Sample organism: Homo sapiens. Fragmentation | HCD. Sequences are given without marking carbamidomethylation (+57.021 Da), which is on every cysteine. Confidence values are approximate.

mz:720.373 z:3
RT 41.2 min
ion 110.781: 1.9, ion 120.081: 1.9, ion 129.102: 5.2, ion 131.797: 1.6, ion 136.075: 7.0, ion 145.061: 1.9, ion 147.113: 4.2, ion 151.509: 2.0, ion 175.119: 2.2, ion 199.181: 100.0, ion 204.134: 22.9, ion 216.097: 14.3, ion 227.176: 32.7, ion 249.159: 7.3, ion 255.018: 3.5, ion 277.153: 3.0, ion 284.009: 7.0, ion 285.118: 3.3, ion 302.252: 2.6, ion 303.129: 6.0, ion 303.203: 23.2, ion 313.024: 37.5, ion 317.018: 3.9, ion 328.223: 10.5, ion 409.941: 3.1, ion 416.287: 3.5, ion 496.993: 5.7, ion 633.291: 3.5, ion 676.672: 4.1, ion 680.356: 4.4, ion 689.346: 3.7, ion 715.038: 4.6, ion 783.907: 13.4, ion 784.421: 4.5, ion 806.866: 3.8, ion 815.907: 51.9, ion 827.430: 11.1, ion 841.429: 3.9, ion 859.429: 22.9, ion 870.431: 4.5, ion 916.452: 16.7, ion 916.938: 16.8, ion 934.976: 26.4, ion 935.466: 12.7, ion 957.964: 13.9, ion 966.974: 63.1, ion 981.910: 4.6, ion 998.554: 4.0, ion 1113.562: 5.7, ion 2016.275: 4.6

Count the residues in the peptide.
Residues: 20.

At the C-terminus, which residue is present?
That is lysine (K).

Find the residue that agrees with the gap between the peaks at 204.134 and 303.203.
For a gap of 99.069, the match is valine (V), with residue mass 99.068.

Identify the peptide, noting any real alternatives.
LITNSPSSFVDKGM(+15.99)SYIVGK [confident]

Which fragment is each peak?
y1 (147.113), y2 (204.134), y3 (303.203), y4 (416.287), y8 (870.431), y10 (1113.562), y12++ (680.356), y15++ (815.907), y16++ (859.429), y17++ (916.452), y18++ (966.974), b2 (227.176), b3 (328.223), y1-H2O (129.102), y15-CH4SO++ (783.907), y16-CH4SO++ (827.430), y18-CH4SO++ (934.976), y18-H2O++ (957.964), a2 (199.181), int(TN) (216.097), int(YI-CO) (249.159), int(YI) (277.153), int(TNS-H2O) (285.118), int(TNS) (303.129), int(PSSFVD) (633.291), immonium F (120.081), immonium Y (136.075)

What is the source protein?
5'-nucleotidase domain-containing protein 3 (NT5DC3, Q86UY8), residues 297 to 316.

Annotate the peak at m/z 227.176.
The peak at m/z 227.176 is b2: the first 2 residues (LI), charge 1+.

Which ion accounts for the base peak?
The ion a2 gives the peak at m/z 199.181; it corresponds to the first 2 residues (LI), charge 1+, minus CO.

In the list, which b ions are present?
b2 and b3.